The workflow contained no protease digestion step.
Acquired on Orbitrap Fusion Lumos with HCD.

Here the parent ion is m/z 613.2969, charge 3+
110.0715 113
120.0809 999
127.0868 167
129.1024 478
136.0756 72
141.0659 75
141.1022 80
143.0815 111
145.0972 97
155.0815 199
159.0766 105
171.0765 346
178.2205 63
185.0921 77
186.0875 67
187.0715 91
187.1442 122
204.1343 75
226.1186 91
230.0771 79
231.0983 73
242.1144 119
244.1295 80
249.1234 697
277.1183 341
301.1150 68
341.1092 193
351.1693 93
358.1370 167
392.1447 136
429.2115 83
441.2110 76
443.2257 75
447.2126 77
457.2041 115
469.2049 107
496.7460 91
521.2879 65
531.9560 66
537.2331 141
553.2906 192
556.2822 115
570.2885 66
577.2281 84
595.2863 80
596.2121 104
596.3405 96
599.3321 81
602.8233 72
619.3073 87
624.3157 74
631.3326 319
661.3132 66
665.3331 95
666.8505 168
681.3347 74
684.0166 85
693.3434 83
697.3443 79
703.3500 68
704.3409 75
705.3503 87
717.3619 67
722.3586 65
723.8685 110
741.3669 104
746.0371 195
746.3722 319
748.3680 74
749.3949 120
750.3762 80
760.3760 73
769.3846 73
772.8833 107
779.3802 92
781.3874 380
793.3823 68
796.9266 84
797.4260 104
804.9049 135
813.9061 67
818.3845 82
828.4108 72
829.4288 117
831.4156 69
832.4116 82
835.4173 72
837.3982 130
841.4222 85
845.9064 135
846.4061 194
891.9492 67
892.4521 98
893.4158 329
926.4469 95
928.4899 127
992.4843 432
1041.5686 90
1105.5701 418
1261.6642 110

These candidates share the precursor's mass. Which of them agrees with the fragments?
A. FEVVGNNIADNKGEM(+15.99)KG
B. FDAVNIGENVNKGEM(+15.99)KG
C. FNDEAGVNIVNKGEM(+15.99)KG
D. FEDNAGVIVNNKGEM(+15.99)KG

Answer: D

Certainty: near certain, 99%
Interpreted peaks:
- y2, 204.1343
- y3, 351.1693
- y5, 537.2331
- y6, 665.3331
- y7, 779.3802
- y8, 893.4158
- y8++, 447.2126
- y9, 992.4843
- y9++, 496.7460
- y10, 1105.5701
- y10++, 553.2906
- y11++, 602.8233
- y12, 1261.6642
- y12++, 631.3326
- y13++, 666.8505
- y14++, 723.8685
- y15++, 781.3874
- y16++, 845.9064
- b2, 277.1183
- b3, 392.1447
- b5, 577.2281
- b8, 846.4061
- y9-CH4SO, 928.4899
- y10-CH4SO, 1041.5686
- y10-CH4SO++, 521.2879
- y12-CH4SO++, 599.3321
- y15-NH3++, 772.8833
- y16-CH4SO++, 813.9061
- y16-NH3++, 837.3982
- a2, 249.1234
- int. GE-CO, 159.0766
- int. NA, 186.0875
- int. GE, 187.0715
- int. DN, 230.0771
- int. DNA, 301.1150
- int. DNAG, 358.1370
- int. NKGE, 429.2115
- immonium F, 120.0809